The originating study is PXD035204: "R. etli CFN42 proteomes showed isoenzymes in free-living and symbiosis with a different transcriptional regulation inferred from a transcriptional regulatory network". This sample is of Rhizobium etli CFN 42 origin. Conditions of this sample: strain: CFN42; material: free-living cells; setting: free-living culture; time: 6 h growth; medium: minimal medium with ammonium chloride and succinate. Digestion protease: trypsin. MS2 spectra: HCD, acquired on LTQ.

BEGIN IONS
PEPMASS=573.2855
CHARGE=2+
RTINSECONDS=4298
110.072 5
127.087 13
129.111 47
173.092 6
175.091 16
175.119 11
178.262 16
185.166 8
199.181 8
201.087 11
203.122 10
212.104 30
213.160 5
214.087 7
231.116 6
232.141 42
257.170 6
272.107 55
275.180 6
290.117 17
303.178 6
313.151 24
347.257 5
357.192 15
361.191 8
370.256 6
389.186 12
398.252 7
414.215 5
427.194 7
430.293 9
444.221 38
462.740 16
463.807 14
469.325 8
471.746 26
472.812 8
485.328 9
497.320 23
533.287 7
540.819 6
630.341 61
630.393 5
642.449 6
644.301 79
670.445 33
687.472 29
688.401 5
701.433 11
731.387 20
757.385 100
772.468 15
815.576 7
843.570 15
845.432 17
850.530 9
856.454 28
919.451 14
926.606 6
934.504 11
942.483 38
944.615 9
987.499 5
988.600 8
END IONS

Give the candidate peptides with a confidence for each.
GTMVLAEPDGR (99%)

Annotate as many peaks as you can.
  175.119 y1
  232.141 y2
  272.107 b3-H2O
  290.117 b3
  361.191 a4
  389.186 b4
  427.194 y4-NH3
  444.221 y4
  644.301 y6
  757.385 y7
  856.454 y8
  987.499 y9
Likely co-fragmented peptide: AMPNTPAMVGR (2+, m/z 572.78): y5 533.287, y6 630.341, y7 731.387, y8 845.432, y9 942.483